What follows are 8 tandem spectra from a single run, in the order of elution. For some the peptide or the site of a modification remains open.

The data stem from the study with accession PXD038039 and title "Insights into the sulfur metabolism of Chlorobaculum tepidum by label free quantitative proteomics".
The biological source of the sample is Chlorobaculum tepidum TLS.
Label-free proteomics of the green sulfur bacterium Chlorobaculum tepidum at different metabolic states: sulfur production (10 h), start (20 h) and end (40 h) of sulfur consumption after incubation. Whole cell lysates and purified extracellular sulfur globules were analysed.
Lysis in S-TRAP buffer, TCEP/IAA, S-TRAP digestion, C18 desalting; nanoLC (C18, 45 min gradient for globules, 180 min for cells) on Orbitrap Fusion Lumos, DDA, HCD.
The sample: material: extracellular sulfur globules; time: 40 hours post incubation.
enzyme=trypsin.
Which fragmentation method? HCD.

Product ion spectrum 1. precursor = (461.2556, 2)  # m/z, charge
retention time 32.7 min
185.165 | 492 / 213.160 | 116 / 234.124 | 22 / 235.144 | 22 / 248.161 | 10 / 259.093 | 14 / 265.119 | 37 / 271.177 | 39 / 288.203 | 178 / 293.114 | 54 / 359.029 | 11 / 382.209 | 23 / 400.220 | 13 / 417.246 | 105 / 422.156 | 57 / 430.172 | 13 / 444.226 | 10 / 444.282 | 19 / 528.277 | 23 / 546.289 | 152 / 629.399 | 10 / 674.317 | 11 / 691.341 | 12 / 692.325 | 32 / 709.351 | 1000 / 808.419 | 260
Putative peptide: LVFDAATGK
Probability: 90%
Alternative assignments: none
Mods: none
Molecular formula: C42H68N10O13
Stretches of unproven order: F3-A5, A6-K9
Labelled peaks: a2+ (185.165), b2+ (213.160), b5-H2O+ (528.277), b5+ (546.289), y7-H2O+ (691.341), y7-NH3+ (692.325), y7+ (709.351), y8+ (808.419)

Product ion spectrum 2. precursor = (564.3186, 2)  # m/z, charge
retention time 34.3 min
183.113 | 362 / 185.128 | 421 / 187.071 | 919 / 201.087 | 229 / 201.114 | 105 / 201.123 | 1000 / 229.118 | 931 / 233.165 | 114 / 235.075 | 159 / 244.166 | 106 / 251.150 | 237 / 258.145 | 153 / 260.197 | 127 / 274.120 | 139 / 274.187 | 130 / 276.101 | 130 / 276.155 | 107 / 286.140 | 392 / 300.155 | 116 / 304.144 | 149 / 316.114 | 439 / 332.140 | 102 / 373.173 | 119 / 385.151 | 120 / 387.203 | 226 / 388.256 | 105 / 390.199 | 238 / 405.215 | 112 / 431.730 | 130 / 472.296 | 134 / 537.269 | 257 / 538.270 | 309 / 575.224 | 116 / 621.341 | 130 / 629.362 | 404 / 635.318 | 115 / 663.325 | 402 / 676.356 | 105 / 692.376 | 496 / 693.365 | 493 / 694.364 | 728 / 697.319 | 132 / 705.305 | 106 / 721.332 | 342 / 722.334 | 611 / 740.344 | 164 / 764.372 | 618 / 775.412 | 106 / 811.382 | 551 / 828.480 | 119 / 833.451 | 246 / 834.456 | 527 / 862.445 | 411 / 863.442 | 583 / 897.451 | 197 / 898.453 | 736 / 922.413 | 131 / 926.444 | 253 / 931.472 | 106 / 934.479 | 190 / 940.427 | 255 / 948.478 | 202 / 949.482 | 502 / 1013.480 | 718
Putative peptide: VEALEAAVTPK
Probability: 90%
Alternative assignments: none
Mods: none
Molecular formula: C50H86N12O17
Stretches of unproven order: V1-E2, L4-T9, P10-K11
Labelled peaks: a2+ (201.123), b2+ (229.118), y2+ (244.166), b3+ (300.155), y8+ (828.480)
Likely interfering peptide: IDGFGTM(+15.99)QLK [z=2] - y2+ (260.197), b3+ (286.140), y3+ (388.256), y6+ (693.365), y8+ (897.451)

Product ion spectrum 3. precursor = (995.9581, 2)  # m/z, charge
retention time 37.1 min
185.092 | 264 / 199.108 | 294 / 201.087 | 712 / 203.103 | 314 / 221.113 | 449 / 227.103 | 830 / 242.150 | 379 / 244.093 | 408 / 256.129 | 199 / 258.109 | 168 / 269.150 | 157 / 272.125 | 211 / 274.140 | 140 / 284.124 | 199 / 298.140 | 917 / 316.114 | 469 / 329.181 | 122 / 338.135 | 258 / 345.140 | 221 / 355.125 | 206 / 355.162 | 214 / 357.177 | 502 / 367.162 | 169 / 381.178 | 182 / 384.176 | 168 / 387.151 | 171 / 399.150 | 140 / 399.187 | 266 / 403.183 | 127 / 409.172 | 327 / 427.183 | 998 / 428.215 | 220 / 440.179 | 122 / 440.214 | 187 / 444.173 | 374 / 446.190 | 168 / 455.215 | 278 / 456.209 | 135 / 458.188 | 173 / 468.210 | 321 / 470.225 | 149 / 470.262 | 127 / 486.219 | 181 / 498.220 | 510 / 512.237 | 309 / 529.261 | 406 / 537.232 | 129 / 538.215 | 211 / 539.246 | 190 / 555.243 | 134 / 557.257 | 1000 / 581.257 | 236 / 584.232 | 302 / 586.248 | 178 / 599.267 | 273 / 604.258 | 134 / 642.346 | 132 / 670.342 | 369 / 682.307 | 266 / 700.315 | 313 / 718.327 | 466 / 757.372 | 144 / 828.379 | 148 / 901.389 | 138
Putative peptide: AEDAGLISATSEQPEAEATT
Probability: 90%
Alternative assignments: none
Mods: none
Molecular formula: C81H131N21O37
Stretches of unproven order: A1-E2, A9-Q13, P14-A18
Labelled peaks: b2+ (201.087), y2-H2O+ (203.103), y2+ (221.113), internal AGL (242.150), internal DAG (244.093), internal AEA (272.125), y3-H2O+ (274.140), internal PEA (298.140), b3+ (316.114), internal SEQ (345.140), internal EQP (355.162), internal DAGL (357.177), b4+ (387.151), y4-H2O+ (403.183), internal PEAE (427.183), b5+ (444.173), internal TSEQ (446.190), internal PEAEA (498.220), a6+ (529.261), b6-H2O+ (539.246), b6+ (557.257), internal PEAEAT (599.267), a7+ (642.346), b7+ (670.342), y7-H2O+ (700.315), y7+ (718.327), b8+ (757.372), y8-H2O+ (828.379)

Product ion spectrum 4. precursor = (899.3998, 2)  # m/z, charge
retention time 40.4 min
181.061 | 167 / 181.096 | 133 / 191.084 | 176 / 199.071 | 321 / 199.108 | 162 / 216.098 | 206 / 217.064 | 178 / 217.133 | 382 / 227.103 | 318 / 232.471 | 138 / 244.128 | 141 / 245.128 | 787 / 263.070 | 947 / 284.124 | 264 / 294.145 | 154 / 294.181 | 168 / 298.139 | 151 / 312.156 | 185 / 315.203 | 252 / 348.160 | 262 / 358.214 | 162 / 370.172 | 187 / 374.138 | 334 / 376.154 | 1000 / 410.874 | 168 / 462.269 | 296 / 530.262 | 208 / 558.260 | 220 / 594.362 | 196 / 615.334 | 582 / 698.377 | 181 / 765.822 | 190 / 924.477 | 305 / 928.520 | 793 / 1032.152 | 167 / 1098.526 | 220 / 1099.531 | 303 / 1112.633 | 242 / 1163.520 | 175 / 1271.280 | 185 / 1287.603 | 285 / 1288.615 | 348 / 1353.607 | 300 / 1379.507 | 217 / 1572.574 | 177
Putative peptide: M(+15.99)DIAPEDFTM(+15.99)PELEK
Probability: 60%
Alternative assignments: other (prob. 40%)
Labelled peaks: b2-CH4SO+ (199.071), b2+ (263.070), internal APE (298.139), b3-CH4SO+ (312.156), a3+ (348.160), internal M(+15.99)PE (374.138), b3+ (376.154), y5+ (615.334), y11-CH4SO+ (1287.603), y11-CH4SO+ 13C (1288.615)

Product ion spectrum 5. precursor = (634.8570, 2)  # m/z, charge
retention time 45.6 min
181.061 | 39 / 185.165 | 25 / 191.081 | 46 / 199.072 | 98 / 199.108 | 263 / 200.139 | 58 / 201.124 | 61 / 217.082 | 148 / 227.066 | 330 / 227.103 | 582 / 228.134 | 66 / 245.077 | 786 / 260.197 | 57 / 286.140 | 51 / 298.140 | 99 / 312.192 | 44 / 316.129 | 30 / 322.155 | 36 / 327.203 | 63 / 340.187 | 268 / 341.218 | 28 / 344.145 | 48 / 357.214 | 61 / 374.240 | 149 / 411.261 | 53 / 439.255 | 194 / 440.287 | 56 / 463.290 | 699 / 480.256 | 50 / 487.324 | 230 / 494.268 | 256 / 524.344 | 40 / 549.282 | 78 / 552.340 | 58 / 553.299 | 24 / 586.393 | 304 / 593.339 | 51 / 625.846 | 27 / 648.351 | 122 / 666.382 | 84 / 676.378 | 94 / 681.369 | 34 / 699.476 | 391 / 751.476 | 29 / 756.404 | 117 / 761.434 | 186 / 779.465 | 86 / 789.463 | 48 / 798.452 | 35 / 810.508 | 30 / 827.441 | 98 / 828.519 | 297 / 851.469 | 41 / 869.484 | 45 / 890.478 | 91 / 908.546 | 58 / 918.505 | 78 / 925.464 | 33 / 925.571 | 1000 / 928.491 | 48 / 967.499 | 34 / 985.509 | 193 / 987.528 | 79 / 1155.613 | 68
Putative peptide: EDVPEIVLNLK
Probability: 99%
Alternative assignments: none
Mods: none
Molecular formula: C57H97N13O19
Stretches of unproven order: E1-D2, L10-K11
Labelled peaks: internal PE-CO (199.108), internal LN-CO (200.139), a2+ (217.082), b2-H2O+ (227.066), internal PE (227.103), internal LN (228.134), b2+ (245.077), y2+ (260.197), internal VLN (327.203), internal PEI (340.187), internal LNL (341.218), b3+ (344.145), y3-NH3+ (357.214), y3+ (374.240), internal VPEI (439.255), internal IVLN (440.287), y8++ (463.290), y4+ (487.324), internal PEIVL (552.340), y5+ (586.393), internal PEIVLN (666.382), y6+ (699.476), y7-H2O+ (810.508), y7+ (828.519), y8-NH3+ (908.546), y8+ (925.571)

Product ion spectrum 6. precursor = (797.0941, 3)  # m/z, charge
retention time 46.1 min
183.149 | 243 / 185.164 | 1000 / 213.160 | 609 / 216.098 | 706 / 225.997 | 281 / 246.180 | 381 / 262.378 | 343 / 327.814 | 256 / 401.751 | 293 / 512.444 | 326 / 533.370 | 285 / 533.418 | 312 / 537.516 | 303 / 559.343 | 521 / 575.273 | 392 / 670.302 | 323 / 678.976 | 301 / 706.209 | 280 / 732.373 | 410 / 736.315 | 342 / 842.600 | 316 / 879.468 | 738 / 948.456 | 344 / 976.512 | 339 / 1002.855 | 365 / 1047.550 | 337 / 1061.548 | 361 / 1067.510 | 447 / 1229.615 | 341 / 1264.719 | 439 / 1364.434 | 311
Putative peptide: IVFDEKTDLPLAAGM(+15.99)NVIAEVK
Probability: 90%
Alternative assignments: none
Mods: oxidation on M15
Molecular formula: C107H177N25O34S
Stretches of unproven order: I1-V2, F3-D8, P10-A12, G14-V17, I18-E20, V21-K22
Labelled peaks: a2+ (185.164), b2+ (213.160), y2+ (246.180), y5+ (559.343), b8+ (948.456), y9+ (976.512), y10+ (1047.550), b9+ (1061.548), y13-CH4SO+ (1264.719)

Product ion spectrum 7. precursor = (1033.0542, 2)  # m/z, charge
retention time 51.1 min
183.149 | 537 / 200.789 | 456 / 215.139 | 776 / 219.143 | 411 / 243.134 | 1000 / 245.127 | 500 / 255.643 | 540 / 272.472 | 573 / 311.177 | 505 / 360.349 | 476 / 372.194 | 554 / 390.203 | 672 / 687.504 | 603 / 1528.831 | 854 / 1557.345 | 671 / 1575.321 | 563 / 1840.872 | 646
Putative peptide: ELFFPLPYNQEQVTIVK
Probability: 60%
Alternative assignments: other (prob. 40%)
Labelled peaks: a2+ (215.139), b2+ (243.134), b3-H2O+ (372.194), b3+ (390.203), y13+ (1528.831)

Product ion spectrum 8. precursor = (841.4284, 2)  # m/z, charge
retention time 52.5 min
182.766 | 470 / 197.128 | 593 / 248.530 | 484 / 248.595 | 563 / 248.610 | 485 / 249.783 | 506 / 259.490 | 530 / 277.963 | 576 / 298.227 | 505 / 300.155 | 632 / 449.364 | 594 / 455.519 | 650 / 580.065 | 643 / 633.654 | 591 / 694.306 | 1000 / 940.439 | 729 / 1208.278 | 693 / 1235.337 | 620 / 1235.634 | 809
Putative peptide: GLEFPVVFVTGMEEK
Probability: 90%
Alternative assignments: none
Mods: none
Molecular formula: C78H120N16O23S
Stretches of unproven order: G1-E3, P5-V7, F8-V9, T10-K15
Labelled peaks: b3+ (300.155), y6+ (694.306), y8+ (940.439), y11+ (1235.634)